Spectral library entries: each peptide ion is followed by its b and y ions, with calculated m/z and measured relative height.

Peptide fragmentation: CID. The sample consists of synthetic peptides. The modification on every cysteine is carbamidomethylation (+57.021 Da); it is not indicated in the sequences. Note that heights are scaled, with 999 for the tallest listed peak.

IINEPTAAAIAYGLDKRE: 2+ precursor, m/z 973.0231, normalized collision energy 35
304.162 40 y2
341.218 90 b3
432.257 699 y3
470.261 80 b4
547.283 100 y4
567.314 60 b5
568.309 30 y10^2
639.346 60 y12^2
660.367 50 y5
668.361 10 b6
689.870 10 y13^2
717.389 400 y6
738.396 999 y14^2
739.398 210 b7
802.918 200 y15^2
810.436 90 b8
821.446 20 b16^2
859.939 749 y16^2
880.452 549 y7
881.473 410 b9
899.497 190 b17^2
916.481 160 y17^2
951.489 659 y8
994.557 90 b10
1064.573 490 y9
1065.594 410 b11
1135.611 569 y10
1206.648 470 y11
1228.657 70 b12
1277.685 170 y12
1285.679 30 b13
1378.733 100 y13
1398.763 20 b14
1475.785 939 y14
1513.790 90 b15
1604.828 50 y15
1718.871 60 y16

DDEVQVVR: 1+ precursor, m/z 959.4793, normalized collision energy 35
360.104 20 b3
373.256 10 y3
459.172 40 b4
587.231 20 b5
600.383 250 y5
686.299 60 b6
729.425 999 y6
785.368 10 b7
844.452 689 y7

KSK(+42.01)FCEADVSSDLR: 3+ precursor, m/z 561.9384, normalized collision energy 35
175.119 10 y1
216.134 20 b2
288.203 100 y2
289.151 20 y5^2
338.685 50 y6^2
347.173 20 b5^2
386.240 30 b3
396.198 30 y7^2
403.230 110 y3
411.694 50 b6^2
431.717 60 y8^2
447.213 190 b7^2
490.262 360 y4
496.238 20 y9^2
504.726 340 b8^2
533.308 120 b4
554.261 490 b9^2
576.253 50 y10^2
577.294 999 y5
597.777 350 b10^2
641.293 40 b11^2
649.788 20 y11^2
676.362 180 y6
693.339 20 b5
698.806 80 b12^2
734.840 10 y12^2
755.348 50 b13^2
778.357 50 y13^2
791.389 170 y7
822.381 60 b6
862.427 30 y8
893.419 60 b7
991.469 10 y9
1008.445 150 b8
1107.514 30 b9

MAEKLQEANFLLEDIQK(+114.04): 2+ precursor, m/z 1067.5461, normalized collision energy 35
332.127 60 b3
389.214 290 y2
451.226 10 b8^2
460.222 120 b4
502.298 490 y3
508.247 10 b9^2
560.306 10 y8^2
573.307 350 b5
581.782 40 b10^2
617.325 509 y4
638.324 20 b11^2
694.866 20 b12^2
701.365 330 b6
746.368 509 y5
759.387 20 b13^2
781.396 20 y12^2
816.901 80 b14^2
830.408 470 b7
837.938 10 y13^2
859.452 999 y6
873.443 40 b15^2
901.445 559 b8
901.986 210 y14^2
937.472 80 b16^2
966.507 100 y15^2
972.536 689 y7
1002.026 150 y16^2
1015.488 310 b9
1119.604 470 y8
1162.556 500 b10
1233.647 589 y9
1275.640 839 b11
1304.684 649 y10
1388.724 909 b12
1433.727 450 y11
1517.767 669 b13
1561.786 170 y12
1632.794 629 b14
1674.870 240 y13
1745.878 609 b15
1802.965 10 y14
1873.936 559 b16

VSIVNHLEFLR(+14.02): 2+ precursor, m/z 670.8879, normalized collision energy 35
189.135 10 y1
300.192 90 b3
302.219 110 y2
382.227 20 b7^2
399.260 80 b4
414.740 200 y6^2
449.287 230 y3
471.761 340 y7^2
513.303 290 b5
520.282 30 b9^2
521.296 360 y8^2
576.824 60 b10^2
578.330 999 y4
621.354 539 y10^2
650.362 240 b6
691.414 559 y5
763.446 230 b7
828.473 669 y6
892.489 180 b8
942.516 989 y7
1039.557 80 b9
1041.584 330 y8
1152.641 130 b10
1154.668 70 y9
1241.700 10 y10

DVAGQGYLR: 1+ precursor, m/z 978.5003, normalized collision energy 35
508.288 20 y4
636.346 10 y5
691.305 20 b7
693.368 30 y6
764.405 40 y7
804.389 10 b8
863.473 999 y8

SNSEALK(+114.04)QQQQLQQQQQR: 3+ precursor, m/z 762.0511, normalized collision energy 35
289.114 30 b3
303.178 180 y2
344.180 20 y5^2
408.210 80 y6^2
418.157 60 b4
431.236 320 y3
464.752 110 y7^2
486.741 10 b8^2
489.194 100 b5
528.781 210 y8^2
550.770 40 b9^2
559.295 430 y4
592.810 300 y9^2
602.278 300 b6
614.799 80 b10^2
656.839 390 y10^2
678.829 200 b11^2
687.353 619 y5
720.869 579 y11^2
735.371 230 b12^2
799.400 290 b13^2
815.412 549 y6
841.938 889 y12^2
844.416 500 b7
863.429 150 b14^2
898.480 999 y13^2
927.459 210 b15^2
928.496 400 y7
933.998 839 y14^2
972.474 190 b8
991.488 230 b16^2
998.520 669 y15^2
1042.036 939 y16^2
1055.517 260 b17^2
1056.554 230 y8
1100.533 180 b9
1184.613 40 y9
1228.592 100 b10
1356.650 50 b11
1469.734 40 b12

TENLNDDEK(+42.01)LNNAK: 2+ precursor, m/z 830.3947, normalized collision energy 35
332.193 130 y3
345.140 130 b3
429.738 100 y7^2
446.236 609 y4
458.225 160 b4
559.320 579 y5
572.267 120 b5
601.786 50 y10^2
658.328 60 y11^2
687.294 140 b6
715.350 739 y12^2
729.425 450 y6
757.342 40 b13^2
779.871 20 y13^2
802.321 120 b7
858.468 270 y7
931.364 90 b8
973.495 450 y8
1088.522 629 y9
1101.469 150 b9
1202.565 999 y10
1214.554 220 b10
1315.649 240 y11
1328.596 100 b11
1429.692 130 y12
1442.639 90 b12
1513.677 100 b13